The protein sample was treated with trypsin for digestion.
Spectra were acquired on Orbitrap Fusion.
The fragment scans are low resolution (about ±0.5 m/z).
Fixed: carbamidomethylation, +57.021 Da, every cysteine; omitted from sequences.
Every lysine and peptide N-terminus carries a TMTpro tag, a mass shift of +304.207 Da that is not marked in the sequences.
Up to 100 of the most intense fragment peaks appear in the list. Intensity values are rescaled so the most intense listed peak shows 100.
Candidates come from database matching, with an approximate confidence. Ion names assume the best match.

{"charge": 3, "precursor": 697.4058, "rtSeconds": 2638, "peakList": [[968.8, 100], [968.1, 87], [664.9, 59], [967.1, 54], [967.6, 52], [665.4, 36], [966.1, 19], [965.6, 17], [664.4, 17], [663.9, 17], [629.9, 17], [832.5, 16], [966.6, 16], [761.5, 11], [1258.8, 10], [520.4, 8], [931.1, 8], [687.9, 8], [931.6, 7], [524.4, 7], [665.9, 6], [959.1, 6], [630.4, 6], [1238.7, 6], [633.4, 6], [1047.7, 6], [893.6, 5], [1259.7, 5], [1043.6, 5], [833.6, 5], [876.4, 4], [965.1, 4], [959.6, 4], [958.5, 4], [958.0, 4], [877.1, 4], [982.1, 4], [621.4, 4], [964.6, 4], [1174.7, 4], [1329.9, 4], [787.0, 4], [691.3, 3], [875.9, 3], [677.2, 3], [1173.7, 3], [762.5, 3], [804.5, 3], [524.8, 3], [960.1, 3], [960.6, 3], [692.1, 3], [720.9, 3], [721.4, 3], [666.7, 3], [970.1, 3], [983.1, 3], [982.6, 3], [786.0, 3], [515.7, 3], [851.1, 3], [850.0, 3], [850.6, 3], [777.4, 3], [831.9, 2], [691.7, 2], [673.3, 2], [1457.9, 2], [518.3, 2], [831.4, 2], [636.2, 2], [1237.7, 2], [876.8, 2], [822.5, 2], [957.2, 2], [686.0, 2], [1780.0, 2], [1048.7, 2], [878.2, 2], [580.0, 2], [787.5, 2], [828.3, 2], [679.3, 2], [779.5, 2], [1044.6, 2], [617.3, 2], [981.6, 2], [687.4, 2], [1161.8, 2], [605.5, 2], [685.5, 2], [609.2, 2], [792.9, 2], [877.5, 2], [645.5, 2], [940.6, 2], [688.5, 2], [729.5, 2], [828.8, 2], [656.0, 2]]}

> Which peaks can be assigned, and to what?
y4	518.3
b2	520.4
y8²⁺	629.9
b3	633.4
y9²⁺	664.9
b4	761.5
b4 iso1	762.5
y11²⁺	786.0
b9²⁺	787.0
b5	832.5
b5 iso1	833.6
y12²⁺	850.0
b10²⁺	851.1
b7	1043.6
b7 iso1	1044.6
y6	1047.7
y6 iso1	1048.7
y7	1161.8
y8	1258.8
y8 iso1	1259.7
y9	1329.9
y10	1457.9

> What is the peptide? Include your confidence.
{"SQIQAPNPKQQSR": "confident, 99%"}

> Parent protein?
Semenogelin II (A0A5F8AN13), residues 680 to 692; the same sequence is also encoded elsewhere (other genes: 1).

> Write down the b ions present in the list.
b2, b3, b4, b5, b7, b9 and b10.

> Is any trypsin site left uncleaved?
1: after K9.